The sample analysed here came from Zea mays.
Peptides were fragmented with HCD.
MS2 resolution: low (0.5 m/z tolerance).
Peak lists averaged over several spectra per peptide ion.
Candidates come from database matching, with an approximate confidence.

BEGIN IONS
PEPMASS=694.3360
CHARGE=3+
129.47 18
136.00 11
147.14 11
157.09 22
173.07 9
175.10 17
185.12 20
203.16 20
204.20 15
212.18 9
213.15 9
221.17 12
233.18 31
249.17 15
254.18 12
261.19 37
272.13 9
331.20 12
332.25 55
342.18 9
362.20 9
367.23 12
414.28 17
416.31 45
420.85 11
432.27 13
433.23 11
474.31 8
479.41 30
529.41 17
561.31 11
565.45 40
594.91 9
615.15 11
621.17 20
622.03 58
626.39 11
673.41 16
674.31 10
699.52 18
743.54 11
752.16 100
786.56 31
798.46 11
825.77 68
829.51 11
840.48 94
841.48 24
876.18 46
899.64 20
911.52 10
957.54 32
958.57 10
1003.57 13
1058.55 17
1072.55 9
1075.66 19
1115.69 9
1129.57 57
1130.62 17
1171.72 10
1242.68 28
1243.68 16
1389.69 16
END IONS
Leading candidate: SDQTFLFLGDGARPEDAGGK, probability 99%
Modifications: none | Molecular formula: C90H137N25O32 | Theoretical neutral mass: 2079.9861 Da | Share of listed intensity explained: 54% | Bond coverage: 15 of 19
Ion assignments: 147.14 is y1 | 204.20 is y2 | 261.19 is y3 | 332.25 is y4 | 673.41 is y7 | 829.51 is y8 | 957.54 is y10 | 479.41 is y10^2 | 1072.55 is y11 | 1129.57 is y12 | 565.45 is y12^2 | 1242.68 is y13 | 622.03 is y13^2 | 1389.69 is y14 | 752.16 is y15^2 | 825.77 is y16^2 | 876.18 is y17^2 | 203.16 is b2 | 331.20 is b3 | 432.27 is b4 | 185.12 is b2-H2O | 561.31 is b5-H2O | 175.10 is a2 | 958.57 is y10 13C | 1130.62 is y12 13C | 1243.68 is y13 13C